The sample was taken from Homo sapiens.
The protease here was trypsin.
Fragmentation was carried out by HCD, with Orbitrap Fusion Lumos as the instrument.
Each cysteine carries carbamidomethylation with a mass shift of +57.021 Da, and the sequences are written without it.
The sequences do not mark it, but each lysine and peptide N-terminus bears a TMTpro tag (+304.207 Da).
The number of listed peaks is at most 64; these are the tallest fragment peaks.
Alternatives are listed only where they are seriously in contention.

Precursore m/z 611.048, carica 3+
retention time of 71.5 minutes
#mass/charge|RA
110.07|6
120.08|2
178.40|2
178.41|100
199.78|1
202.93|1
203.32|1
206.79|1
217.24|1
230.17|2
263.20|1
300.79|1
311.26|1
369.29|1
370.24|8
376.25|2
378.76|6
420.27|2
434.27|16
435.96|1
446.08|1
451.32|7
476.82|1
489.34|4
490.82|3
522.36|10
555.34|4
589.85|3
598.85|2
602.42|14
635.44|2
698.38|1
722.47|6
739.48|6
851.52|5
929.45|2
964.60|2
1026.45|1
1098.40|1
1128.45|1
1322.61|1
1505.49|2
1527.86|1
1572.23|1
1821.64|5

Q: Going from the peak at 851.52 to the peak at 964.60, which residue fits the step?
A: With a residue mass of 113.08, leucine or isoleucine (L/I) matches the gap of 113.08.

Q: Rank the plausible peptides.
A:
* ALLHQLESLAK	0.99

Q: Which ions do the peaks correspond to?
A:
y1: 451.32
y2: 522.36
y3: 635.44
y4: 722.47
y5: 851.52
y6: 964.60
b1: 376.25
b2: 489.34
b3: 602.42
b4: 739.48
b4++: 370.24
b5++: 434.27
b6++: 490.82
b7++: 555.34
b8++: 598.85
b8-H2O++: 589.85
imm(H): 110.07

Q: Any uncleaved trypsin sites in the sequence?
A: No, none.